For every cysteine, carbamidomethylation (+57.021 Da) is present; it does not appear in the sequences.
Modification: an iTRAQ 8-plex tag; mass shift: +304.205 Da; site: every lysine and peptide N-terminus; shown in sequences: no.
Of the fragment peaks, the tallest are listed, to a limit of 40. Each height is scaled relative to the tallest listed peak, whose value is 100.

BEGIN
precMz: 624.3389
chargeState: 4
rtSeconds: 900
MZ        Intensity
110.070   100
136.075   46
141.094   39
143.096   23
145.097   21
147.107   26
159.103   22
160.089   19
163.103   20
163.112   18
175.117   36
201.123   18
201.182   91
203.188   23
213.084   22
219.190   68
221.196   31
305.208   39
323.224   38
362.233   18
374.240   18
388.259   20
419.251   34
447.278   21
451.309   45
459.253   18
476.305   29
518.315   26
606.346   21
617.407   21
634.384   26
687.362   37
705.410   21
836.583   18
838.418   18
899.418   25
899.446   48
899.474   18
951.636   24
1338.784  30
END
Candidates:
1. KVN[Deamidated]ATSGAASVPDEVFHR (0.98)
Theoretical neutral mass: 2493.3437 Da
Precursor error: -6.9 ppm
Intensity explained: 29%
Bonds covered: 9 of 17
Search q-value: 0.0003
Peak annotations: 110.070 -> imm H; 899.446 -> y7; 687.362 -> y5; 175.117 -> y1; 1338.784 -> b8; 476.305 -> b3²⁺; 634.384 -> b7²⁺; 705.410 -> b9²⁺; 459.253 -> y3; 836.583 -> b2

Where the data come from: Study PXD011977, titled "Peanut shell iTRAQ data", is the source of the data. Sample: Arachis hypogaea. The digestion used trypsin. Mass spectrometer used: TripleTOF 5600.